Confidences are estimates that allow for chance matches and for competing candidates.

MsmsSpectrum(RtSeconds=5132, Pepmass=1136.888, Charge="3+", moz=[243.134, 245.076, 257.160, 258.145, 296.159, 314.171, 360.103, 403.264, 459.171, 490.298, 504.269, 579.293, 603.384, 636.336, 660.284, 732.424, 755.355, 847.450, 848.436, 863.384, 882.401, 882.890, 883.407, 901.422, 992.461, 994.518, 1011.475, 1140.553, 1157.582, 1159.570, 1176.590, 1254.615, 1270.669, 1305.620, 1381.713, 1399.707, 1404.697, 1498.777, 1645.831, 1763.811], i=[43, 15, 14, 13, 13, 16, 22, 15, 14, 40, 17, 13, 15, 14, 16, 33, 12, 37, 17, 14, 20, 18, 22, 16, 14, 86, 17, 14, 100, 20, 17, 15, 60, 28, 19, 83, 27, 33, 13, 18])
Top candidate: ELASSGDIQKFEVDEDFVELYFDELSKQK
Est. probability: 99%
Elemental formula: C153H230N34O54
Calculated mass: 3407.6297 Da
Matched intensity: 89%
Backbone bonds with an ion: 18 of 28
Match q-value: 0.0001
Measured neutral mass: 3407.642 Da
Annotated peaks: y3 at 403.264, y4 at 490.298, y5 at 603.384, y6 at 732.424, y7 at 847.450, y8 at 994.518, y9 at 1157.582, y9²⁺ at 579.293, y10 at 1270.669, y11 at 1399.707, y12 at 1498.777, y13 at 1645.831, y20²⁺ at 1254.615, b2 at 243.134, b3 at 314.171, b7 at 660.284, b9 at 901.422, b11 at 1176.590, b12 at 1305.620, b13 at 1404.697, b16 at 1763.811, b16²⁺ at 882.401, y2-H2O at 257.160, y2-NH3 at 258.145, y9-NH3 at 1140.553, y11-H2O at 1381.713, b3-H2O at 296.159, b8-H2O at 755.355, b9-H2O at 883.407, b11-NH3 at 1159.570, internal-DE at 245.076, internal-DED at 360.103, internal-VDED at 459.171

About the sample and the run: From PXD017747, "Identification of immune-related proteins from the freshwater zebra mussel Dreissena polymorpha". Taxon: Dreissena polymorpha. Digest: trypsin. Spectra from Q Exactive HF.